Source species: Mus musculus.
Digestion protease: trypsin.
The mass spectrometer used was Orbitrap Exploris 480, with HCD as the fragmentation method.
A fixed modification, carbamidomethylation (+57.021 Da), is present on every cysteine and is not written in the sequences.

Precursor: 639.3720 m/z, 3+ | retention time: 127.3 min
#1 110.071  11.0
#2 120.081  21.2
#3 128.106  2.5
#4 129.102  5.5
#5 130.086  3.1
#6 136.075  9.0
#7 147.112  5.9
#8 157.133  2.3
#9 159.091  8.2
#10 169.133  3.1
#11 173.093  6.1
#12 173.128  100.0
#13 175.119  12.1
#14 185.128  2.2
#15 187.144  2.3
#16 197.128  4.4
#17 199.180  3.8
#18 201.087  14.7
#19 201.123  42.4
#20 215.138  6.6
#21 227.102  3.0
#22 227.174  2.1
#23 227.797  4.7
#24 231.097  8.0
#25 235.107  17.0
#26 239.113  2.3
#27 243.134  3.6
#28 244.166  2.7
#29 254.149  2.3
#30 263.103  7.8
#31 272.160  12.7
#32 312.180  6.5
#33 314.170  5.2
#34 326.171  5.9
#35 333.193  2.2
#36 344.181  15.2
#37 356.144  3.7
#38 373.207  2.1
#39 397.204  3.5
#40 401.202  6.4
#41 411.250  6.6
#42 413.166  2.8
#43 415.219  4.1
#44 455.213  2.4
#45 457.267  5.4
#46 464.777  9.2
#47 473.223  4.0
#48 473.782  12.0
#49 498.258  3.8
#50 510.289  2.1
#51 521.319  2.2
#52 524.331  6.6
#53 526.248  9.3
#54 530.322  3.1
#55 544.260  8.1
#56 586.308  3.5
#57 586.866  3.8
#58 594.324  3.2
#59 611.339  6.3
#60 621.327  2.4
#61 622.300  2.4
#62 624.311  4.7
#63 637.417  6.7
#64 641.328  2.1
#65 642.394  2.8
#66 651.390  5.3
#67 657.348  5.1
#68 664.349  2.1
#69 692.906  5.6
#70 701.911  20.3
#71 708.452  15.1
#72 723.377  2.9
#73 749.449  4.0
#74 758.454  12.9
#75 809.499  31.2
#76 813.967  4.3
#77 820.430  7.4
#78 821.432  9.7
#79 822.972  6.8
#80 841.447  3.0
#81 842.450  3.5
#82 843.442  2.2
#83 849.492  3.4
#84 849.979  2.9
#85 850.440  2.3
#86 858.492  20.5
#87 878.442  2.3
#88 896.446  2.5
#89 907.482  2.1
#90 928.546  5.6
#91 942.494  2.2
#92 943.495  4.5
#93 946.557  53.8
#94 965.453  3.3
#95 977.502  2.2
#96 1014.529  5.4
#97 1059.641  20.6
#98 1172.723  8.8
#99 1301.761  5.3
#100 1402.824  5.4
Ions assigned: 175.119 = y1 +R, 312.180 = y2 +H, 411.250 = y3 +V, 524.331 = y4 +L, 637.417 = y5 +L, 708.452 = y6 +A, 809.499 = y7 +T, 946.557 = y8 +H, 473.782 = y8++, 1059.641 = y9 +I, 530.322 = y9++, 1172.723 = y10 +L, 586.866 = y10++, 1301.761 = y11 +E, 651.390 = y11++, 1402.824 = y12 +T, 701.911 = y12++, 758.454 = y13++ +I, 822.972 = y14++ +E, 858.492 = y15++ +A, 201.123 = b2 +SL, 272.160 = b3 +A, 401.202 = b4 +E, 928.546 = y8-H2O, 464.777 = y8-H2O++, 521.319 = y9-H2O++, 692.906 = y12-H2O++, 749.449 = y13-H2O++, 813.967 = y14-H2O++, 849.492 = y15-H2O++, 849.979 = y15-NH3++, 254.149 = b3-H2O, 173.128 = a2, 244.166 = a3, 373.207 = a4, 157.133 = internal LA-CO, 173.093 = internal TA, 185.128 = internal LA, 187.144 = internal IT-CO, 197.128 = internal IT-H2O, 199.180 = internal LI-CO, 201.087 = internal AE, 215.138 = internal IT, 227.174 = internal LI, 231.097 = internal TE, 239.113 = internal HT, 243.134 = internal EI, 314.170 = internal LAE, 326.171 = internal EIT-H2O, 344.181 = internal EIT, 415.219 = internal AEIT, 457.267 = internal ITEL, 473.223 = internal EITE, 110.071 = imm H
Sequence: SLAEITELIHTALLVHR
Assignment confidence: 99%
Chemical formula: C86H146N24O25 | Error: +2.6 ppm | Explained intensity: 73% | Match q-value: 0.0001 | Stretches of unproven order: S1-L2